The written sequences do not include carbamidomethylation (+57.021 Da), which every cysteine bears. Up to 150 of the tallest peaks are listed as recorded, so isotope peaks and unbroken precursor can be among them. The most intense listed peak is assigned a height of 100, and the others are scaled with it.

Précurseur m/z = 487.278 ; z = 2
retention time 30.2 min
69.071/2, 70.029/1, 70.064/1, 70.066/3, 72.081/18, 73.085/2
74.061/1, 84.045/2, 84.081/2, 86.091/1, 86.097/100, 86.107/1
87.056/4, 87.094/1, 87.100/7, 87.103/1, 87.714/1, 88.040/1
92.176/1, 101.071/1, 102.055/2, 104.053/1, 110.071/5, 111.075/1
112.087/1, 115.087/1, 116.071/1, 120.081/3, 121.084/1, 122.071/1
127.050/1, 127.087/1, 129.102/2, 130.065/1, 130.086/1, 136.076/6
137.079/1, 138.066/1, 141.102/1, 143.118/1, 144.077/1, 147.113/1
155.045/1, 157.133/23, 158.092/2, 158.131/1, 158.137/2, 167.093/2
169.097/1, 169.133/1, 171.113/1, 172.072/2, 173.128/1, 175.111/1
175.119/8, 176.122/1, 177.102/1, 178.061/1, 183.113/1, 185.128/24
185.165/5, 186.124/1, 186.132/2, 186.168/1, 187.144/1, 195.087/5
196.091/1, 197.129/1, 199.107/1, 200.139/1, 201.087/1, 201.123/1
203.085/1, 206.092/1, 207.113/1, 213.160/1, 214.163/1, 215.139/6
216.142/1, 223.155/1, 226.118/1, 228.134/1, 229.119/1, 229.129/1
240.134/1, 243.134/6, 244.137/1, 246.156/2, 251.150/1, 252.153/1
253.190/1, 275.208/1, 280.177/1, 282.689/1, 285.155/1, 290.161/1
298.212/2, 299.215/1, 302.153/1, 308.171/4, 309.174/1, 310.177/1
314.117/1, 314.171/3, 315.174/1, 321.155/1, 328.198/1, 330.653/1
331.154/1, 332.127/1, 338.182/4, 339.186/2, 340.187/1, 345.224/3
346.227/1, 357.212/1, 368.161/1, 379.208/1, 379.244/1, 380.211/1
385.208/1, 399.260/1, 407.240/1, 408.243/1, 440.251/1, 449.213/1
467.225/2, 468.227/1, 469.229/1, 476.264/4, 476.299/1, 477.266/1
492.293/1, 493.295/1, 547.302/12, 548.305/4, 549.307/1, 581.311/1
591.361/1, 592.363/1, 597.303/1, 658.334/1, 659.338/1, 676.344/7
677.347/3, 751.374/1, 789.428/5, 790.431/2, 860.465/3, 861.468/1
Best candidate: IALEAMVAR
Estimated confidence: near certain
Neutral mass: 972.541 Da; Residues the ladder does not order: none
Peak annotations: {"86.097": "imm(L/I)", "185.128": "b2", "157.133": "a2", "72.081": "imm(V)", "547.302": "y5", "175.119": "y1", "676.344": "y6", "215.139": "internal-LE-CO", "243.134": "internal-LE", "789.428": "y7", "476.264": "y4", "548.305": "y5 isotope", "345.224": "y3", "314.171": "internal-ALE", "677.347": "y6 isotope", "860.465": "y8", "102.055": "imm(E)", "186.132": "b2 isotope", "790.431": "y7 isotope", "158.092": "y1-NH3", "246.156": "y2", "298.212": "b3", "73.085": "imm(V) isotope", "84.045": "imm(E-H2O)", "158.137": "a2 isotope", "229.129": "y2-NH3", "861.468": "y8 isotope", "477.266": "y4 isotope", "143.118": "internal-VA-CO", "385.208": "internal-ALEA", "203.085": "internal-AM", "171.113": "internal-VA", "201.087": "internal-EA", "176.122": "y1 isotope", "112.087": "imm(R-NH3)", "216.142": "internal-LE-CO isotope", "328.198": "y3-NH3", "302.153": "internal-AMV", "658.334": "y6-H2O", "104.053": "imm(M)", "244.137": "internal-LE isotope", "332.127": "internal-EAM", "299.215": "b3 isotope", "549.307": "y5 2nd isotope", "659.338": "y6-H2O isotope", "314.117": "internal-EAM-H2O", "315.174": "internal-ALE isotope", "346.227": "y3 isotope"}

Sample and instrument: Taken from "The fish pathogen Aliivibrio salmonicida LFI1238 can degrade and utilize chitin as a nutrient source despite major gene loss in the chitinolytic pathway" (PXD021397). The specimen is from Aliivibrio salmonicida LFI1238. Proteolysis: trypsin. Measured on Q Exactive (HCD).